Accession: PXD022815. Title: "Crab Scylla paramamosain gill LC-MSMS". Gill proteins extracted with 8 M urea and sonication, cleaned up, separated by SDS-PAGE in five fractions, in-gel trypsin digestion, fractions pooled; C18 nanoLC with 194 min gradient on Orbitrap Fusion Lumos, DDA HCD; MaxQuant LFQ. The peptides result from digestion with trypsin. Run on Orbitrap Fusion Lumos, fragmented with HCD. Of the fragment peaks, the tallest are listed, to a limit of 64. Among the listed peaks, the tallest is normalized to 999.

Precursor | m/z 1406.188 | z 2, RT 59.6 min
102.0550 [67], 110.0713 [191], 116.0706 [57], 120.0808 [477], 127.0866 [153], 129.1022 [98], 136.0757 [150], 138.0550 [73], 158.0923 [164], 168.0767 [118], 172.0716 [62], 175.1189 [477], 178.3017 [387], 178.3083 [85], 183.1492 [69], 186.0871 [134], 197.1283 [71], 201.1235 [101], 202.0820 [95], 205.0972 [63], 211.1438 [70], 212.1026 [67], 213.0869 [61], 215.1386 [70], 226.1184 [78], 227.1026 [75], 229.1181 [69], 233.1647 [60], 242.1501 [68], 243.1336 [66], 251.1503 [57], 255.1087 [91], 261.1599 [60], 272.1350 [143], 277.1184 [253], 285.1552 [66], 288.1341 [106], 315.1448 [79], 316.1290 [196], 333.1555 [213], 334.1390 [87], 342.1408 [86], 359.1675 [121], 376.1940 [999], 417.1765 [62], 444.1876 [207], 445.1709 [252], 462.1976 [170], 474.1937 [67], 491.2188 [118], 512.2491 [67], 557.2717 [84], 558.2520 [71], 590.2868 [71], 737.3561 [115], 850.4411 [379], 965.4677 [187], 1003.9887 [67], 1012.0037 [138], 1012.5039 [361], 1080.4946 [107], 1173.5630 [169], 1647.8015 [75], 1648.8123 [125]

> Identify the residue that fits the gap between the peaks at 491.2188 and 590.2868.
The residue mass of valine (V) is 99.0684, which matches the gap of 99.0680.

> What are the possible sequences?
1. QGFEIVDGNLQNFIRDDLFVDSNR 99%

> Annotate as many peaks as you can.
175.12 y1+, 376.19 y3+, 491.22 y4+, 590.29 y5+, 737.36 y6+, 850.44 y7+, 965.47 y8+, 1080.49 y9+, 1012.00 y17++, 186.09 b2+, 333.16 b3+, 462.20 b4+, 272.14 y2-NH3+, 359.17 y3-NH3+, 474.19 y4-NH3+, 168.08 b2-H2O+, 315.14 b3-H2O+, 316.13 b3-NH3+, 444.19 b4-H2O+, 445.17 b4-NH3+, 557.27 b5-H2O+, 558.25 b5-NH3+, 158.09 a2+, 172.07 internal-GN, 201.12 internal-DL-CO, 202.08 internal-SN, 205.10 internal-GF, 215.14 internal-EI-CO, 229.12 internal-DL, 233.16 internal-FI-CO, 242.15 internal-LQ, 243.13 internal-EI, 261.16 internal-FI, 277.12 internal-FE, 285.16 internal-GNL, 334.14 internal-GFE, 102.06 immonium E, 120.08 immonium F

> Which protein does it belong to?
Basement membrane-specific heparan sulfate proteoglycan core protein (O3P69_003490, A0AAW0UMJ9), residues 424 to 447.